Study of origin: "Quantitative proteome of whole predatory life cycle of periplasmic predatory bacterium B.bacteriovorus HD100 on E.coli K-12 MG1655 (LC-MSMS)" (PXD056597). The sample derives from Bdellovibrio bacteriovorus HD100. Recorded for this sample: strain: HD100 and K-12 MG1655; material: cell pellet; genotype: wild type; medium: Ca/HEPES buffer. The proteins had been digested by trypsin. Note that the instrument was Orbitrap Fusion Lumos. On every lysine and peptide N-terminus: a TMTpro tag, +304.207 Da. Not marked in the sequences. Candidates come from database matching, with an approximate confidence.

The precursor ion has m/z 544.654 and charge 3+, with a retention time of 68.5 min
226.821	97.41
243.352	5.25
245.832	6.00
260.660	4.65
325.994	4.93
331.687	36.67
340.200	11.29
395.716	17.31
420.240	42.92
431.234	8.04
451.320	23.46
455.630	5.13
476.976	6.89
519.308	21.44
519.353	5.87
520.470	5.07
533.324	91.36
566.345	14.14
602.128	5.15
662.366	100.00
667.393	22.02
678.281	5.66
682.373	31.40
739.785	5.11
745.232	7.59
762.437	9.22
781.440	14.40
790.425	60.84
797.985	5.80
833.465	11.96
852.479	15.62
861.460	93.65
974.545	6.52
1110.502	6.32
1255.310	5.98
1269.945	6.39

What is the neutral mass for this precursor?
The neutral mass is 1630.940 Da, from (m/z − 1.00728) × 3.

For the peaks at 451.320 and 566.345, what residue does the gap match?
A gap of 115.025 fits aspartate (D), residue mass 115.027.

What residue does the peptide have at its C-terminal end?
Lysine, written K.

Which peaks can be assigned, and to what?
451.320 is y1 | 566.345 is y2 | 667.393 is y3 | 420.240 is b1 | 519.308 is b2 | 682.373 is b3 | 781.440 is b4 | 852.479 is b5

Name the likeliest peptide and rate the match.
DVYVAITDK
ID confidence: 99%

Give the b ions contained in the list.
b1, b2, b3, b4 and b5.

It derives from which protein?
Transcriptional regulator (Bd1163, Q6MNS4), residues 76 to 84.